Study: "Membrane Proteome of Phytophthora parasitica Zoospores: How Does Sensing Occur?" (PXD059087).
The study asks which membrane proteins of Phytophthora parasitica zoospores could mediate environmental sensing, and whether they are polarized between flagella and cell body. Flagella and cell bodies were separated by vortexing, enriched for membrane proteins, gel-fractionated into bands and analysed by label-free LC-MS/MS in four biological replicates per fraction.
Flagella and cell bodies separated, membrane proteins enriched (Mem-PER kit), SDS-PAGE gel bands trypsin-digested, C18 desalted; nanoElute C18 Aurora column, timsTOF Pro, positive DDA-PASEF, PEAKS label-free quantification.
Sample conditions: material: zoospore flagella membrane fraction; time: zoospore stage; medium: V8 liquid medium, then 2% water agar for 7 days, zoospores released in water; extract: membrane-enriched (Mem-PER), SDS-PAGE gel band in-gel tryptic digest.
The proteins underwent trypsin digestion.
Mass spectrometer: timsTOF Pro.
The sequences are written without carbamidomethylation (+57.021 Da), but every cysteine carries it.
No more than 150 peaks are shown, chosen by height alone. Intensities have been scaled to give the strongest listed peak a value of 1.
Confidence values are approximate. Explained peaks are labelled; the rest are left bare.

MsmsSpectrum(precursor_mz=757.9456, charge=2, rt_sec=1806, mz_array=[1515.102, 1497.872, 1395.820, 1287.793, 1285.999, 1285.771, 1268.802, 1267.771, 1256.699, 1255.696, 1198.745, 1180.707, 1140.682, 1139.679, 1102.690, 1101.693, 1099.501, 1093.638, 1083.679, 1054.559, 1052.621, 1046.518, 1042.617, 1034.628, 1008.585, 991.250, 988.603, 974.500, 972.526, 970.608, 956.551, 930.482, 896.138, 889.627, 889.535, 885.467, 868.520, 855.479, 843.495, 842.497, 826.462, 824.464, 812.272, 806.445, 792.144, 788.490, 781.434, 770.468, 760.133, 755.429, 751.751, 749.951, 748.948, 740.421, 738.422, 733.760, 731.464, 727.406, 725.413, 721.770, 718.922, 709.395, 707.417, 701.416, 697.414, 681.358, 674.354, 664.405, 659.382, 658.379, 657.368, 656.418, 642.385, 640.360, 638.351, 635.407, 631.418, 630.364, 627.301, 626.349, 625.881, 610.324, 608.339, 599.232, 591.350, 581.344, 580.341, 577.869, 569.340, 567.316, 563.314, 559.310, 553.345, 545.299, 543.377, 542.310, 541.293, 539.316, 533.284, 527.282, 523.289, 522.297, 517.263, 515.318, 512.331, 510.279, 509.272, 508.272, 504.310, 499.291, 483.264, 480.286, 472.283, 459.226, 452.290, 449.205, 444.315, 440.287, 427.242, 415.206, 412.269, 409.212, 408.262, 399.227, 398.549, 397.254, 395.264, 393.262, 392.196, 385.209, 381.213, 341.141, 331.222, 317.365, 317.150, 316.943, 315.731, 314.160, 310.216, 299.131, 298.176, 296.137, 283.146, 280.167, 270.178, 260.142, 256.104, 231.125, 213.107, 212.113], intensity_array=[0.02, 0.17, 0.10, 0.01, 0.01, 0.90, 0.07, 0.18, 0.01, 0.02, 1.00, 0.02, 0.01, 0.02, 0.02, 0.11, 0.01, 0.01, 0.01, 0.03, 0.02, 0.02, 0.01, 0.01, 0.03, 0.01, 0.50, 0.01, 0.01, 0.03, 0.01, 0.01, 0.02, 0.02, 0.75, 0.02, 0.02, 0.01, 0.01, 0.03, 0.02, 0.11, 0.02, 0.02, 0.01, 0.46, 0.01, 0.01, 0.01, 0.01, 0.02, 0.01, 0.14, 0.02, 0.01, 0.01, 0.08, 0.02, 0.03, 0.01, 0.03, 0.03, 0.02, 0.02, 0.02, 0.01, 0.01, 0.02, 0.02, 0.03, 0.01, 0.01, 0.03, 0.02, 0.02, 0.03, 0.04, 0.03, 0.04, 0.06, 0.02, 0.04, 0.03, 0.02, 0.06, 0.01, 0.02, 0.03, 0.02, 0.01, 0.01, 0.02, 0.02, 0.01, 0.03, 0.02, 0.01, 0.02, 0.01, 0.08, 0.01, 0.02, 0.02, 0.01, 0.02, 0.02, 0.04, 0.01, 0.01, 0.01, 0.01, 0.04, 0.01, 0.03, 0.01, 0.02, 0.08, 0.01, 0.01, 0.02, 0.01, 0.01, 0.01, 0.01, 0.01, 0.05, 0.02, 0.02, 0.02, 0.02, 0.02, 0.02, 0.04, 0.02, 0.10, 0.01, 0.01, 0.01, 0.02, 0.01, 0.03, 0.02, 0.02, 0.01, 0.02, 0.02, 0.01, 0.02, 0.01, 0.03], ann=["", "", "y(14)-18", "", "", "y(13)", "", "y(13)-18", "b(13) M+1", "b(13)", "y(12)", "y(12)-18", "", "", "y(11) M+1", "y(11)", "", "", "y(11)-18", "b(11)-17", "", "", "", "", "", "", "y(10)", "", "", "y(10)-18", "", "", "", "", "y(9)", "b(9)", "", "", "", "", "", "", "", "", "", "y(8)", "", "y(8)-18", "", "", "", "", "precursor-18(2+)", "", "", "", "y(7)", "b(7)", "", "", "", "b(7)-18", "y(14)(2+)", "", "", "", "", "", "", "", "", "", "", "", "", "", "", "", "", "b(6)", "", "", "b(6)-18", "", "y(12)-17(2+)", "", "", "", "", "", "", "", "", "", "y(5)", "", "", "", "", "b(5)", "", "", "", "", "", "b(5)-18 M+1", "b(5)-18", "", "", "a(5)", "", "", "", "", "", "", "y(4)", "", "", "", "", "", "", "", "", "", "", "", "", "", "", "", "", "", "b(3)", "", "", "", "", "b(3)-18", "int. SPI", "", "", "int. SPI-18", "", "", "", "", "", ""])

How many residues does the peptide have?
Length: 15 residues.

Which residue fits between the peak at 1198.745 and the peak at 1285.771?
The residue matching the gap of 87.026 is serine (S), residue mass 87.032.

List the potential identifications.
{"TQSPIVTGTSVIALK": "very strong, 99%"}